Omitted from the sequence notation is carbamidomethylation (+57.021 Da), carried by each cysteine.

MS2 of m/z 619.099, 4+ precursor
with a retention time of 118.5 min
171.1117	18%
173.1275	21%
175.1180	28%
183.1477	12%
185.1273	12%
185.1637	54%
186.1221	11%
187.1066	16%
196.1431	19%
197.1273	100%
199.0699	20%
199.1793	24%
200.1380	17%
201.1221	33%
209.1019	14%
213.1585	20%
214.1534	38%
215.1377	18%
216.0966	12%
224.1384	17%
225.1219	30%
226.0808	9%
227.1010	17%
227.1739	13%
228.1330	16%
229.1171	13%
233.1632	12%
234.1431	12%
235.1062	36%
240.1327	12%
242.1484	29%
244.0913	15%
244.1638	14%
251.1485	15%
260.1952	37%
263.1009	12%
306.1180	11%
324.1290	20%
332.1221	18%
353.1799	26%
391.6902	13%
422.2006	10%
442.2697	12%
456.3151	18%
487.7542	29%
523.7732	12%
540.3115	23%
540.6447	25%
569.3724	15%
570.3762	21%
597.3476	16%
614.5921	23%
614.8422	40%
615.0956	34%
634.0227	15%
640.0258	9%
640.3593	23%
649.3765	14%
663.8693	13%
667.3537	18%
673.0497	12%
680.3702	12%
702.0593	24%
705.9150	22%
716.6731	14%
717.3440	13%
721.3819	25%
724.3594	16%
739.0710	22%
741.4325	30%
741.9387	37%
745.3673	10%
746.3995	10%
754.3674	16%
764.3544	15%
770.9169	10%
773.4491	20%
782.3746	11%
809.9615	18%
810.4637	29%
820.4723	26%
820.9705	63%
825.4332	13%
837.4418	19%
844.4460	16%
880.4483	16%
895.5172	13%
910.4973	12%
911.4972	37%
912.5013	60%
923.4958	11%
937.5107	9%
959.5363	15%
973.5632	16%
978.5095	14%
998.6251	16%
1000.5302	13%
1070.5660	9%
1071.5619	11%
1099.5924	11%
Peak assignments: {"260.1952": "y2 +IK", "456.3151": "y4 +PV", "442.2697": "y8^2", "649.3765": "y12^2", "705.9150": "y13^2 +I", "741.4325": "y14^2 +A", "809.9615": "y15^2 +H", "540.3115": "y15^3", "959.5363": "y18^2 +EGL", "640.0258": "y18^3", "673.0497": "y19^3 +V", "702.0593": "y20^3 +S", "242.1484": "b2 +QL", "224.1384": "b2-H2O", "225.1219": "b2-NH3", "353.1799": "b3-NH3", "724.3594": "b7-H2O", "837.4418": "b8-H2O", "487.7542": "b9-H2O^2", "1000.5302": "b19-H2O^2", "214.1534": "a2", "614.5921": "precursor-H2O^4", "614.8422": "precursor-NH3^4", "540.6447": "y15^3 iso1", "615.0956": "precursor-NH3^4 iso1", "741.9387": "y14^2 iso1", "810.4637": "y15^2 iso1"}
Proposed peptides:
1. QLQSVEGLHAIVVTDRDGVPVIK [high, 99%]
PTMs: none; Chemical formula: C109H185N31O34; Matched intensity: 32%; Bonds covered: 11 of 22; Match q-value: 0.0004; Protein match: Late endosomal/lysosomal adaptor, MAPK and MTOR activator 3 (LAMTOR3, A0A671X5M4); Location: 12-34; Measured neutral mass: 2472.367 Da; Order taken from the database: Q1-L2, E6-L8, V12-D15, R16-V19, P20-V21, I22-K23

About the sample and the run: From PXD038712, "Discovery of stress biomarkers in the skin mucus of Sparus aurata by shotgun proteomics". The sample is from Sparus aurata. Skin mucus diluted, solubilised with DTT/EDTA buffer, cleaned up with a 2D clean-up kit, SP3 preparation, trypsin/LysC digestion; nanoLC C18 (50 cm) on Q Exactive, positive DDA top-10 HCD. Experimental condition: material: skin mucus; treatment: hypoxia. The proteins were cleaved with trypsin. Mass spectrometer: Q Exactive.